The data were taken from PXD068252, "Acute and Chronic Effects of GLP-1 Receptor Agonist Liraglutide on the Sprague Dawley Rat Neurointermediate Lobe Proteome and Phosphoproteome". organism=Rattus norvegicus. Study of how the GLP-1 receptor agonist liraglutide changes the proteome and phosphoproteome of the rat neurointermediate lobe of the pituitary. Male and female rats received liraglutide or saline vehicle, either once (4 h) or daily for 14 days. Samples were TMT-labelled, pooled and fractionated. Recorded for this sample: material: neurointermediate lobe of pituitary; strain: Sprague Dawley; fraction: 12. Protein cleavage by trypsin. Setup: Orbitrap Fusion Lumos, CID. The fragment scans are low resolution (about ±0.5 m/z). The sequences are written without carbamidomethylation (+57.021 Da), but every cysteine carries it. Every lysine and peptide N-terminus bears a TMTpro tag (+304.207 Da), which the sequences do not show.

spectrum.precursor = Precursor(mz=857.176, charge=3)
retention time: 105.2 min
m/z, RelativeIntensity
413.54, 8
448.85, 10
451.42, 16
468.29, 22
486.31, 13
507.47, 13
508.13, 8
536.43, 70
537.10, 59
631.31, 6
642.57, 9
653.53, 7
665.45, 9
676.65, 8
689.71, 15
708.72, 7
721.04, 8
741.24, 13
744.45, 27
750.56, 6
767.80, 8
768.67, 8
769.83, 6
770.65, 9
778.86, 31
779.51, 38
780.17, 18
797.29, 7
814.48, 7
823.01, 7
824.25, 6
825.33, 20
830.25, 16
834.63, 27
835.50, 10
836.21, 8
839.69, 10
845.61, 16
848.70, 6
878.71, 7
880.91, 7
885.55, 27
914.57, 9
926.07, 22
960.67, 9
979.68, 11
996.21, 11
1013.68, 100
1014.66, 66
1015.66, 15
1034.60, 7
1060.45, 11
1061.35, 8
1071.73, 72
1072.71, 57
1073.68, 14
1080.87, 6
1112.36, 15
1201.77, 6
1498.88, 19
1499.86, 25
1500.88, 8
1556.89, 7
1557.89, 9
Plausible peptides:
  PLLQSAVPATSEPPVLDVK (confidence 75%)
Observed mass: 2568.506 Da
Peaks accounted for: 451.42: y1 | 665.45: y3 | 1071.73: y7 | 536.43: y7++ | 1556.89: y12 | 778.86: y12++ | 914.57: b6 | 1013.68: b7 | 507.47: b7++ | 1498.88: b12 | 1060.45: b18++ | 676.65: b11-H2O++ | 741.24: b12-H2O++ | 1014.66: b7 M+1 | 1072.71: y7 M+1 | 1557.89: y12 M+1